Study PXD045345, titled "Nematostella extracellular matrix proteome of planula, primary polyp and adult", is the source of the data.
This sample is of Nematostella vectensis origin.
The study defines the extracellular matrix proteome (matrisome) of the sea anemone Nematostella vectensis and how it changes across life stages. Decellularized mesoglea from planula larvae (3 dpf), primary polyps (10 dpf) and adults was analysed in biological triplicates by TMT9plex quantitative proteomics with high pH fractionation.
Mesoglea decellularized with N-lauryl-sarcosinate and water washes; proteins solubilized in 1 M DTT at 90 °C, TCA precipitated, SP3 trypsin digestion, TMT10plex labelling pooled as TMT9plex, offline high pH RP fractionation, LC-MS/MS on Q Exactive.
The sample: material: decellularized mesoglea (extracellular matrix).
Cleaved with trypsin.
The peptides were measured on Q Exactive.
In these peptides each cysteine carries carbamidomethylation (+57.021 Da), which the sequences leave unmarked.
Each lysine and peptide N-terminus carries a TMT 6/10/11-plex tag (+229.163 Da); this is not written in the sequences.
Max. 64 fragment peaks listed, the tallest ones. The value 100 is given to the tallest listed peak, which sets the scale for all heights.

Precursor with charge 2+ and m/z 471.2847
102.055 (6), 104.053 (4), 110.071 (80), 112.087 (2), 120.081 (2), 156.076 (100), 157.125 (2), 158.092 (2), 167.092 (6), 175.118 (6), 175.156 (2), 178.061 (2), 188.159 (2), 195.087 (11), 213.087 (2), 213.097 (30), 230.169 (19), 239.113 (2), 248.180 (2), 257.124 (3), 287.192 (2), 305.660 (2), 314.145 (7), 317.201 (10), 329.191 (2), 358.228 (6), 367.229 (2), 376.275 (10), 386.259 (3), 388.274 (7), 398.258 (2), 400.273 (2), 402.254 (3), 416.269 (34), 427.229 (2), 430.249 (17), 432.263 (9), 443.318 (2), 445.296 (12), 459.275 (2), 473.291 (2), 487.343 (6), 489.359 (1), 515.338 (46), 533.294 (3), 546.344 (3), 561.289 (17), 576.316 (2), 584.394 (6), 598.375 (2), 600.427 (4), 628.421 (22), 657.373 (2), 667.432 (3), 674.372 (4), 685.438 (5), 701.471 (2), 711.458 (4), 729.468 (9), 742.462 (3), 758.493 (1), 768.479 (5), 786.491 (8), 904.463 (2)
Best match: SVVLTGH - 0.99
Chemical formula: C39[13C]4H73N10[15N]O12
Calculated monoisotopic mass: 940.5545 Da
Intensity explained: 70%
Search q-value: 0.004
Protein match: Enoyl reductase (ER) domain-containing protein (NEMVEDRAFT_v1g86996, A7RMP3)
Protein positions: 41-47
Taxon: Nematostella vectensis
Peptide ends: one end was not made by the enzyme
Fragment assignments: 156.076 = y(1) | 110.071 = imm. H | 515.338 = b(3) | 416.269 = b(2) | 213.097 = y(2) | 628.421 = b(4) | 230.169 = whole tag | 195.087 = y(2)-H2O | 317.201 = b(1) | 729.468 = b(5) | 786.491 = b(6) | 388.274 = a(2) | 314.145 = y(3) | 487.343 = a(3) | 768.479 = b(6)-H2O | 600.427 = a(4) | 711.458 = b(5)-H2O | 701.471 = a(5) | 398.258 = b(2)-H2O | 427.229 = y(4) | 758.493 = a(6)